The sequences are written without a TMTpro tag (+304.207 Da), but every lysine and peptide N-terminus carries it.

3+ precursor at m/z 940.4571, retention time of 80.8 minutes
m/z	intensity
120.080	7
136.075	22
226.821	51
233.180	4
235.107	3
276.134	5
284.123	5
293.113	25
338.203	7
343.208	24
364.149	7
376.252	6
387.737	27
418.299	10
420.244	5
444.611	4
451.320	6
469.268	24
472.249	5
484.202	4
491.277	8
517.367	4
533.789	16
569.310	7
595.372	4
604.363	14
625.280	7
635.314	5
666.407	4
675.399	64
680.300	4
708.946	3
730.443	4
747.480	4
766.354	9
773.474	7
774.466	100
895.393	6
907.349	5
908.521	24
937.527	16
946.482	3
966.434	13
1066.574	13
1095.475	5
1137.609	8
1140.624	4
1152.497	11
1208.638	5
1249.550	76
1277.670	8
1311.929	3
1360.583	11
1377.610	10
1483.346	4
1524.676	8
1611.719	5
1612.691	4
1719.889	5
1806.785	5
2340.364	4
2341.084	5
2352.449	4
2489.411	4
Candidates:
1. DAIAVYEAASFQPGEAEMYEPAR: secure
Formula: C119[13C]7H188N28[15N]2O41S
Calculated mass: 2818.3445 Da
Precursor error: +1.8 ppm
Explained intensity: 66%
Bonds covered: 20 of 22
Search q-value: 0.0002
From protein: Chemotaxis protein (Bd0663, Q6MQ24)
Protein positions: 100-122
Taxon: Bdellovibrio bacteriovorus
Measured neutral mass: 2818.349 Da
Order taken from the database: P21-R23
What each peak is: y3 +PAR (343.21), y4 +E (472.25), y5 +Y (635.31), y6 +M (766.35), y7 +E (895.39), y8 +A (966.43), y9 +E (1095.48), y10 +G (1152.50), y11 +P (1249.55), y11^2 (625.28), y12 +Q (1377.61), y13 +F (1524.68), y14 +S (1611.72), b1 +D (420.24), b2 +A (491.28), b3 +I (604.36), b4 +A (675.40), b5 +V (774.47), b6 +Y (937.53), b7 +E (1066.57), b8 +A (1137.61), b9 +A (1208.64), y12-17 (1360.58), y12-18^2 (680.30), b10-18 (1277.67), int. SF (235.11), int. FQ (276.13), int. PGE (284.12), int. YE (293.11), int. YEA (364.15), int. PGEAE (484.20), immonium F (120.08), immonium Y (136.08)

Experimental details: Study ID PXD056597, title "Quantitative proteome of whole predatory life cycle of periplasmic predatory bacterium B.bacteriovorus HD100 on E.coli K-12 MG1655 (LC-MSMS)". The sample was obtained from Bdellovibrio bacteriovorus HD100. Recorded for this sample: strain: HD100 and K-12 MG1655; material: cell pellet; genotype: wild type; medium: Ca/HEPES buffer. Cleavage enzyme: trypsin. The experiment used Orbitrap Fusion Lumos as its mass spectrometer.